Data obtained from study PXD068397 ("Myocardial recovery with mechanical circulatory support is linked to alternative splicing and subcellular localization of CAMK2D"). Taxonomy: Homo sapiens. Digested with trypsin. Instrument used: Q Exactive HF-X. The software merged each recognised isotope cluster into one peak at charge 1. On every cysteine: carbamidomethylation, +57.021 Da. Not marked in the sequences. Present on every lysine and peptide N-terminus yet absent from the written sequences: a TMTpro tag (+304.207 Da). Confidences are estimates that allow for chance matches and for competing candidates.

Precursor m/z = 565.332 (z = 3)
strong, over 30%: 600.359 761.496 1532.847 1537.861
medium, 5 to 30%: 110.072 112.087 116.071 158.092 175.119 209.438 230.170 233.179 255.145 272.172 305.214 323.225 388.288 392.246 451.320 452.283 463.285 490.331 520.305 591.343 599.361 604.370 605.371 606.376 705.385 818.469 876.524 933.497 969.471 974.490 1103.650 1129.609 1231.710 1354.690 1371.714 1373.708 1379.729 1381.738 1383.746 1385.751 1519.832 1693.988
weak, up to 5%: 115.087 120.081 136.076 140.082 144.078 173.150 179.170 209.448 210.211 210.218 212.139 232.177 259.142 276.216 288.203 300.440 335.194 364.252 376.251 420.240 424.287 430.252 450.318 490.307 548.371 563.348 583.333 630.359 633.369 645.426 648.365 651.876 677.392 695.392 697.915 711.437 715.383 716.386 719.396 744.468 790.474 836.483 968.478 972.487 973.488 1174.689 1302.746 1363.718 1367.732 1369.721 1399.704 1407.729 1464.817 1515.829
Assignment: SAGAGGIDGKPR
How sure: 99%
Next best: none found
Mods: only the fixed ones; Elemental formula: C60[13C]14H126N18[15N]4O22; Explained intensity: 41%; Backbone bonds with an ion: 10 of 11; Protein match: Mitochondrial 2-oxoglutarate/malate carrier protein (SLC25A11, Q02978); Protein positions: 6-17; Precursor neutral mass: 1692.974 Da; Residues the ladder does not order: G9-K10
Fragment matches:
| m/z | ion |
|---|---|
| 112.087 | immonium R-NH3 |
| 158.092 | y1-NH3 |
| 175.119 | y1 |
| 255.145 | y2-NH3 |
| 272.172 | y2 |
| 305.214 | tag ion |
| 364.252 | a1 |
| 392.246 | b1 |
| 430.252 | y5-NH3²⁺ |
| 463.285 | b2 |
| 520.305 | b3 |
| 563.348 | a4 |
| 591.343 | b4 |
| 630.359 | b5-H2O |
| 648.365 | b5 |
| 651.876 | y11²⁺ |
| 677.392 | a6 |
| 705.385 | b6 |
| 744.468 | y4-NH3 |
| 761.496 | y4 |
| 790.474 | a7 |
| 818.469 | b7 |
| 876.524 | y5 |
| 933.497 | b8 |
| 1103.650 | y8 |
| 1174.689 | y9 |
| 1231.710 | y10 |
| 1302.746 | y11 |
| 1693.988 | precursor |